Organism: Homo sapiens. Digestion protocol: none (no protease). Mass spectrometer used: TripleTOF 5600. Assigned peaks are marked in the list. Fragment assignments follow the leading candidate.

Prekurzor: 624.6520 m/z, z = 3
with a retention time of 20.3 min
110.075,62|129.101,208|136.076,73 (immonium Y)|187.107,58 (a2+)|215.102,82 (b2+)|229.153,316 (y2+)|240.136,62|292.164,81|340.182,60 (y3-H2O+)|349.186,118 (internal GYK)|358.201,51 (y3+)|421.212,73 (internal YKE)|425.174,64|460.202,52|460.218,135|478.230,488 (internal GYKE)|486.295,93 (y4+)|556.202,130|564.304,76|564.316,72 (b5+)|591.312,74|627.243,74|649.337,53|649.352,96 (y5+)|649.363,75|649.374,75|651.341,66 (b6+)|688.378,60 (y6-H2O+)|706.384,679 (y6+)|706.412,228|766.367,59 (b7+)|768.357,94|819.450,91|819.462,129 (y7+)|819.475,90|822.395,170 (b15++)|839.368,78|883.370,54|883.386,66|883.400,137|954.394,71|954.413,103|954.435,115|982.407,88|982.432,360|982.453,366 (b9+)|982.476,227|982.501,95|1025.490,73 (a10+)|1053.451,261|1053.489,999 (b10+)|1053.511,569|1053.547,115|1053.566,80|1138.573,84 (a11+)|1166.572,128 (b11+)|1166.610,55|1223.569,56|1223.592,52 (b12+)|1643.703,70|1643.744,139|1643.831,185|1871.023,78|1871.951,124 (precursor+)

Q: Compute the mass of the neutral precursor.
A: Mass (neutral) 1870.934 Da, computed as (m/z − 1.00728) × 3.

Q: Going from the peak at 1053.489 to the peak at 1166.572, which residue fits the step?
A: The step is 113.083; leucine or isoleucine (L/I) has residue mass 113.084 and matches it.

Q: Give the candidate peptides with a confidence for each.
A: VDVIHSDTDALGYKEPL
Assignment confidence: 0.99